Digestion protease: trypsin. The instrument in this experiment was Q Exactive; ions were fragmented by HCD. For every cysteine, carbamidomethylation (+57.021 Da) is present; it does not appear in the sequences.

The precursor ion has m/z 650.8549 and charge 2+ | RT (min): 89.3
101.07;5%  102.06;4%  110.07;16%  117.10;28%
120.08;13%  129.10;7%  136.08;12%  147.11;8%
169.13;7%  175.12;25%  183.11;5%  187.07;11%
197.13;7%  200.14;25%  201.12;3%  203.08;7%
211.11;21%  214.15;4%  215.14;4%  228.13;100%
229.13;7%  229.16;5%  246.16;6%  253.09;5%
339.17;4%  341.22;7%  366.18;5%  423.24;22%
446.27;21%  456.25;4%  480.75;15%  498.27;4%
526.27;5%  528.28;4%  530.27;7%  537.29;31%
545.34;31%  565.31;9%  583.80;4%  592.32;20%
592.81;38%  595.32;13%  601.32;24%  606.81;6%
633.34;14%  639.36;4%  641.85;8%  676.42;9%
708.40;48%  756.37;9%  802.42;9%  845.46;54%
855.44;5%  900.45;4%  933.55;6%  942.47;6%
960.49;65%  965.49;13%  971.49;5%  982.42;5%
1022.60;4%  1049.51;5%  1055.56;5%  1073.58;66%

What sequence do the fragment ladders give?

The precursor ion at m/z 650.8549 carries charge 2+, so its neutral mass is 1299.695 Da.

Here is the y series, read from the C-terminus and starting from water plus a proton (19.018):
y1 175.12: +156.10 = R
y2 246.16: +71.04 = A
y4 446.27: +200.11 = a gap that fits L/I + S, or T + V (order open)
y5 545.34: +99.07 = V
y6 708.40: +163.06 = Y
y7 845.46: +137.06 = H
y8 960.49: +115.03 = D
y9 1073.58: +113.09 = L/I
Mass difference, last y ion to MH+: 227.12 = a gap that fits A + R, or L/I + N, or Q + V (order open)

Take a proton (1.007) as the start and read the b series from the N-terminus:
b2 228.13: +227.12 = a gap that fits A + R, or L/I + N, or Q + V (order open)
b3 341.22: +113.09 = L/I
b4 456.25: +115.03 = D
b6 756.37: +300.12 = a gap that fits H + Y, or N + W (order open)
b7 855.44: +99.07 = V
b8 942.47: +87.03 = S
b9 1055.56: +113.09 = L/I
Gap from the last b ion to MH+ - H2O: 227.13 = a gap that fits A + R, or L/I + N, or Q + V (order open)

Reading, N- to C-terminus: (227.12 Da)LDHYVSLAR (unresolved stretches are given as masses). Leu and Ile weigh the same, so both are written L.

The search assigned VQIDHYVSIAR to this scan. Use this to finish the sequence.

227.12: VQ, 227.127 by calculation
Peptide mass: 1299.694 Da (calculated).

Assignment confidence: 0.99
Labelled peaks: 101.07 -> Q immonium, 110.07 -> H immonium, 136.08 -> Y immonium, 175.12 -> y1, 183.11 -> int(SI-H2O), 200.14 -> a2, 201.12 -> int(SI), 211.11 -> b2-NH3, 228.13 -> b2, 246.16 -> y2, 253.09 -> int(DH), 341.22 -> b3, 366.18 -> int(IDH), 423.24 -> y7(2+), 446.27 -> y4, 456.25 -> b4, 480.75 -> y8(2+), 528.28 -> b9(2+), 537.29 -> y9(2+), 545.34 -> y5, 592.32 -> y10-H2O(2+), 592.81 -> y10-NH3(2+), 601.32 -> y10(2+), 641.85 -> prec-H2O(2+), 708.40 -> y6, 756.37 -> b6, 845.46 -> y7, 855.44 -> b7, 942.47 -> b8, 960.49 -> y8, 1055.56 -> b9, 1073.58 -> y9